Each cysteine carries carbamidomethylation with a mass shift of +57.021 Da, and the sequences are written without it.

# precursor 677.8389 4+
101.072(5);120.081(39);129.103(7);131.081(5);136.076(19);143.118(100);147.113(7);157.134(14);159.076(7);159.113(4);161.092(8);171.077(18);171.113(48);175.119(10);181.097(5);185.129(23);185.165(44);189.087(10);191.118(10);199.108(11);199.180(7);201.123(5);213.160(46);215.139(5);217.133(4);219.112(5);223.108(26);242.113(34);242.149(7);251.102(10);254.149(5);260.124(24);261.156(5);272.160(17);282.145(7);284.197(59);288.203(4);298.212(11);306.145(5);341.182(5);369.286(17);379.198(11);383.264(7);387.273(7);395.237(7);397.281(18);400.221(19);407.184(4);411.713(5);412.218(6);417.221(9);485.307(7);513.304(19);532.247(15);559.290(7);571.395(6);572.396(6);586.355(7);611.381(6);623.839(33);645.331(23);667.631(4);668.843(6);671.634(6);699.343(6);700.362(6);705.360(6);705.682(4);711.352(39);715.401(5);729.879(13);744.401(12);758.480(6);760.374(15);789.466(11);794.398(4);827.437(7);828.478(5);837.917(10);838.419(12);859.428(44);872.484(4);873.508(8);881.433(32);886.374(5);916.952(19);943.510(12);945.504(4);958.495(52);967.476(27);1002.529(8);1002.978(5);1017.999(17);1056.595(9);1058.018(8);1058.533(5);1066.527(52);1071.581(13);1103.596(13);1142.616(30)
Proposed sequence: GITSAFPTTASSEPDWRDFRPLEK (0.99)
Modifications: none | Formula: C121H182N32O39 | Calculated mass: 2707.3242 Da | Mass error: +0.8 ppm | Explained intensity: 41% | Bond coverage: 14 of 23 | Protein match: APC membrane recruitment protein 1 (AMER1, Q5JTC6) | Order not fixed by the main ion series: G1-I2, S4-A5, P14-D15, W16-D18, F19-E23
Fragment ions:
y1	147.11
y6	789.47
y6++	395.24
y9++	623.84
y11++	729.88
y12++	794.40
y13++	837.92
y14++	881.43
y15++	916.95
y16++	967.48
y17++	1018.00
y18++	1066.53
y18+++	711.35
y19+++	760.37
b2	171.11
b3	272.16
y1-H2O	129.10
y18-NH3++	1058.02
b3-H2O	254.15
b4-H2O	341.18
b5-H2O	412.22
b6-H2O	559.29
a2	143.12
internal-TSA-H2O	242.11
internal-TSA	260.12
internal-SAF	306.15
imm. F	120.08
y13++ isotope	838.42

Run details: The sample was obtained from Homo sapiens. Sample conditions: strain: HEK293T; medium: DMEM with 10% fetal calf serum and 2 mM glutamine; method: Q Exactive, HCD, label-free. Cleaved with trypsin. Fragmentation mode: HCD.